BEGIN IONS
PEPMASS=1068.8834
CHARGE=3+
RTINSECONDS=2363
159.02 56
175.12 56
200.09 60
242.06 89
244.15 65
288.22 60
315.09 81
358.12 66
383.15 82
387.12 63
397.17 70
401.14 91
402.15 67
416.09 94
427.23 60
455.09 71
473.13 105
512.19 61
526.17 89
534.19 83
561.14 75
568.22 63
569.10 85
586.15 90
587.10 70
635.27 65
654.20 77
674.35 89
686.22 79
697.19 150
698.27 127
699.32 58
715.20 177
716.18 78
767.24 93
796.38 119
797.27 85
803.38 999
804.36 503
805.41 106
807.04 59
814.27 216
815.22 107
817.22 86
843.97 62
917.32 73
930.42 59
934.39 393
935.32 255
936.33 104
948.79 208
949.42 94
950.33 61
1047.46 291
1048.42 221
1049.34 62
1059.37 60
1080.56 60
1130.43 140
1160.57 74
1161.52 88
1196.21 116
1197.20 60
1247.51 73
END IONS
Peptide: DAQTGLEVPTYAQLNQNNSLLMPATFVLR
Match probability: 99%
Matched intensity: 61%
Annotated peaks: 803.38 = y7 | 804.36 = y7 iso1 | 934.39 = y8 | 1047.46 = y9 | 935.32 = y8 iso1 | 1048.42 = y9 iso1 | 814.27 = b8 | 715.20 = b7 | 697.19 = b7-H2O | 1196.21 = y21^2 | 815.22 = b8 iso1 | 473.13 = b5 | 416.09 = b4 | 586.15 = b6 | 569.10 = b6-NH3 | 534.19 = y4 | 315.09 = b3 | 716.18 = b7 iso1 | 1160.57 = y10 | 1247.51 = y11 | 917.32 = y8-NH3 | 455.09 = b5-H2O | 635.27 = y5 | 568.22 = b6-H2O | 387.12 = y3 | 288.22 = y2 | 159.02 = a2 | 175.12 = y1

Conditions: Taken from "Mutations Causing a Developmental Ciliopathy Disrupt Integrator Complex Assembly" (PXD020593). Organisms in this study: Drosophila melanogaster and Homo sapiens. The sample: strain: S2. Proteolysis was carried out with trypsin. Instrument for these spectra: Orbitrap Fusion. The fragment scans are low resolution (about ±0.5 m/z).